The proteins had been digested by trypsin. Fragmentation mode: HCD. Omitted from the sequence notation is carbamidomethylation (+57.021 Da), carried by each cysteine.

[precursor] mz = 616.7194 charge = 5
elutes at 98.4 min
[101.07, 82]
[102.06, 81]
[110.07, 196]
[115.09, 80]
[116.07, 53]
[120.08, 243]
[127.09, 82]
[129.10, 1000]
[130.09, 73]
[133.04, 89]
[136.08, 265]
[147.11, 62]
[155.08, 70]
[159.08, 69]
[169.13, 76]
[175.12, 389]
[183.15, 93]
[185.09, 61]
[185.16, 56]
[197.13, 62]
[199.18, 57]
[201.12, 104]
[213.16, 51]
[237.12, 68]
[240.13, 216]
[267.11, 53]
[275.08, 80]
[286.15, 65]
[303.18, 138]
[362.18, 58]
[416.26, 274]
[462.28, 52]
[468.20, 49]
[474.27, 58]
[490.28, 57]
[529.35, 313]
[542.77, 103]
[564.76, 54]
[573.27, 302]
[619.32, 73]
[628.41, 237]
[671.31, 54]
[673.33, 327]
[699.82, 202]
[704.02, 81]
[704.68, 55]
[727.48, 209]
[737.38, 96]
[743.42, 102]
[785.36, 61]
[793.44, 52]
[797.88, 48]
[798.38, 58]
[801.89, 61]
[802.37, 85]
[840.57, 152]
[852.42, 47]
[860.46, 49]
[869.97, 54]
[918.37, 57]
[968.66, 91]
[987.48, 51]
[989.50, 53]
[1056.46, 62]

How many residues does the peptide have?
Residue count: 27.

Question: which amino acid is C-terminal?
R, arginine.

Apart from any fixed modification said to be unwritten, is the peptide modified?
No modifications to list.

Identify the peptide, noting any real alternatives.
KKGEDEDKGPPCGPVNCNEKIVVLLQR (near certain, 99%)

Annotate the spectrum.
y1 (175.12) | y2 (303.18) | y3 (416.26) | y4 (529.35) | y5 (628.41) | y6 (727.48) | y7 (840.57) | y8 (968.66) | y12²⁺ (743.42) | b2²⁺ (129.10) | b7 (802.37) | b9 (987.48) | b10²⁺ (542.77) | b10³⁺ (362.18) | b12²⁺ (671.31) | b13²⁺ (699.82) | b15²⁺ (797.88) | b19²⁺ (1056.46) | y2-NH3 (286.15) | internal GP-CO (127.09) | internal GP (155.08) | internal PV-CO (169.13) | internal IV-CO (185.16) | internal PV (197.13) | internal IV (213.16) | internal NC (275.08) | imm(Q) (101.07) | imm(E) (102.06) | imm(C(cam)) (133.04) | b15²⁺ iso1 (798.38)

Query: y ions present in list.
y1, y2, y3, y4, y5, y6, y7, y8 and y12.